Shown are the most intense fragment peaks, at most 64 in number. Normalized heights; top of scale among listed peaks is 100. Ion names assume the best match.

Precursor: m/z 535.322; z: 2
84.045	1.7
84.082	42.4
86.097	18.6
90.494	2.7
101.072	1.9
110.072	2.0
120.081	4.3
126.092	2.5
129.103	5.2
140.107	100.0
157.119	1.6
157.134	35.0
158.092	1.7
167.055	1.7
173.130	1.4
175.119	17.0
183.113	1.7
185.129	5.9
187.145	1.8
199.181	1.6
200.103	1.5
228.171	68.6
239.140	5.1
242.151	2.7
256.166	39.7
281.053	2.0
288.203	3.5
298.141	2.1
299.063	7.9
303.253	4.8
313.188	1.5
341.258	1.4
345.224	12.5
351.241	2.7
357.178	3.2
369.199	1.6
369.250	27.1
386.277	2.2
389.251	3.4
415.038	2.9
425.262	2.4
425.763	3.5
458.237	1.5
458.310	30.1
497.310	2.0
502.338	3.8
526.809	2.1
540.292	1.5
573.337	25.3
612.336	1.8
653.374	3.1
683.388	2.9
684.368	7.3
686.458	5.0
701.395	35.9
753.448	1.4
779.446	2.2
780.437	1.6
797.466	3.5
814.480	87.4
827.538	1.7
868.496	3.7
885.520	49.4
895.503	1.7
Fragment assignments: y1 +R (175.119); y2 +L (288.203); y3 +G (345.224); y4 +L (458.310); y5 +D (573.337); y6 +Q (701.395); y7 +L (814.480); y8 +A (885.520); b2 +K[Propionyl]A (256.166); b3 +L (369.250); b4 +Q (497.310); b5 +D (612.336); y1-NH3 (158.092); y6-H2O (683.388); y6-NH3 (684.368); y8-NH3 (868.496); b2-NH3 (239.140); b3-H2O (351.241); a1 (157.134); a2 (228.171); a3 (341.258); precursor-NH3++ (526.809); int(AL) (185.129); int(LQ) (242.151); int(ALQ) (313.188); int(LQD) (357.178); immonium Q-NH3 (84.045); immonium L/I (86.097); immonium Q (101.072)
Best candidate: K[Propionyl]ALQDLGLR, highly likely, 85%
Modified residues: propionylation on K1
Calculated monoisotopic mass: 1068.6291 Da
Intensity explained: 68%
Backbone bonds with an ion: 8 of 8
Protein's organism: Homo sapiens
Measured neutral mass: 1068.629 Da
Order not fixed by the main ion series: none

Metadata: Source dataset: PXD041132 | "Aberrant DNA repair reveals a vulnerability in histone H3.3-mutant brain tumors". The sample originates from Homo sapiens. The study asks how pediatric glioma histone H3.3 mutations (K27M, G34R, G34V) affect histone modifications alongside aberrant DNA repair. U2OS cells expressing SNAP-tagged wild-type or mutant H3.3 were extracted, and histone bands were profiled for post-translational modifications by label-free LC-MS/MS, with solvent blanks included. The sample: strain: U2OS; material: cells (histone gel bands from total extract). Digested with trypsin. Instrument: Q Exactive HF, HCD.